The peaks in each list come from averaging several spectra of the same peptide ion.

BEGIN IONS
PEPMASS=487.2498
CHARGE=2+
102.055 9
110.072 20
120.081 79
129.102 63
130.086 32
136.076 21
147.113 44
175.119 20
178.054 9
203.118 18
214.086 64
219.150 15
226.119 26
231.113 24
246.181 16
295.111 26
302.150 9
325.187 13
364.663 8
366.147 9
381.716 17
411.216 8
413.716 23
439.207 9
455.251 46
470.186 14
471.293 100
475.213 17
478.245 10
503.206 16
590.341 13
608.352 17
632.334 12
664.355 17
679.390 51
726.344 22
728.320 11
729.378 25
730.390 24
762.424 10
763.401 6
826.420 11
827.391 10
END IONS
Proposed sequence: FM(+15.99)AHPQVK - 99%
Chemical formula: C44H68N12O11S
Share of listed intensity explained: 71%
Stretches of unproven order: P5-Q6
Fragment annotation:
mz,ion
147.11,y(1) +K
246.18,y(2) +V
471.29,y(4) +PQ
608.35,y(5) +H
679.39,y(6) +A
826.42,y(7) +M(+15.99)
413.72,y(7)^2
295.11,b(2) +FM(+15.99)
366.15,b(3) +A
503.21,b(4) +H
728.32,b(6) +PQ
364.66,b(6)^2
827.39,b(7) +V
129.10,y(1)-H2O
130.09,y(1)-NH3
762.42,y(7)-CH4SO
381.72,y(7)-CH4SO^2
231.11,b(2)-CH4SO
302.15,b(3)-CH4SO
439.21,b(4)-CH4SO
475.21,a(4)
455.25,precursor-CH4SO^2
478.25,precursor-H2O^2
226.12,internal-PQ
325.19,internal-PQV
110.07,immonium H
120.08,immonium F

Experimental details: The sample is from Escherichia coli. For these spectra the fragmentation method was HCD.